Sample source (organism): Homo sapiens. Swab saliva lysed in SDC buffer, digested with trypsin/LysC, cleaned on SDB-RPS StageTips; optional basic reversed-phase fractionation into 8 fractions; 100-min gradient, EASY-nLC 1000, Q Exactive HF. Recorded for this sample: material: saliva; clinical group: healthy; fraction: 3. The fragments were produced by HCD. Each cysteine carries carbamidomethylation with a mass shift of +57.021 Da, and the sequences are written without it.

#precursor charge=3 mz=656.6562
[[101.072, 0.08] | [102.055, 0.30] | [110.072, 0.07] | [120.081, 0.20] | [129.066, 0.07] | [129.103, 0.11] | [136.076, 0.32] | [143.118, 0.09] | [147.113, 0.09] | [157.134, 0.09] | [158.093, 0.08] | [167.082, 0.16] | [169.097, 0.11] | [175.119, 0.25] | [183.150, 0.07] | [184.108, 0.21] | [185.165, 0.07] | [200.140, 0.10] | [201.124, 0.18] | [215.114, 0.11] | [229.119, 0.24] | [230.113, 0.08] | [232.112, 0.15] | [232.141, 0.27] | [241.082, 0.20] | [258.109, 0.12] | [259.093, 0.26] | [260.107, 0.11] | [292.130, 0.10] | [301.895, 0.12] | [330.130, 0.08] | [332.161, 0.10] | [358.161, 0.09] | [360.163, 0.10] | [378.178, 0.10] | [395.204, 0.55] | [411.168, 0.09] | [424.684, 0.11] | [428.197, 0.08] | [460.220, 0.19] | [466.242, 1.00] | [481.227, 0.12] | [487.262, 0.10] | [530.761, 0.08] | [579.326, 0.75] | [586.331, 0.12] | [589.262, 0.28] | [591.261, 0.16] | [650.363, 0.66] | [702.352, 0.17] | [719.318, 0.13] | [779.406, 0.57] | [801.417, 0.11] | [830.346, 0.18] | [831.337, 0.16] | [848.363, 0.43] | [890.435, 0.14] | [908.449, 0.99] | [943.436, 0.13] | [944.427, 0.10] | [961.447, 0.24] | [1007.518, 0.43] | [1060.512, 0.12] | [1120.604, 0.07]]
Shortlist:
  QMPAYQELVEEAIAYGR | very high
Modifications: none
Formula: C87H134N22O28S
Monoisotopic mass: 1966.9459 Da
Intensity explained: 83%
Source protein: Transaldolase (TALDO1, P37837)
Taxon: Homo sapiens
Observed mass: 1966.947 Da
Residues whose order the peaks leave open: Q1-M2, P3-A4
Ions assigned:
y1	175.119
y2	232.141
y3	395.204
y4	466.242
y5	579.326
y6	650.363
y7	779.406
y8	908.449
y9	1007.518
y10	1120.604
b2	260.107
b4	428.197
b5	591.261
b6	719.318
b7	848.363
b8	961.447
b9	1060.512
y1-NH3	158.093
y2-NH3	215.114
y3-NH3	378.178
y8-H2O	890.435
b4-NH3	411.168
b7-H2O	830.346
b7-NH3	831.337
b8-H2O	943.436
b8-NH3	944.427
a1	101.072
a2	232.112
internal PA	169.097
internal VE-CO	201.124
internal VE	229.119
internal QE-CO	230.113
internal EE-H2O	241.082
internal QE	258.109
internal EE	259.093
internal YQ	292.130
internal EEA	330.130
internal PAY	332.161
internal VEE	358.161
internal PAYQ	460.220
internal PAYQE	589.262
internal PAYQEL	702.352
imm. E	102.055
imm. Y	136.076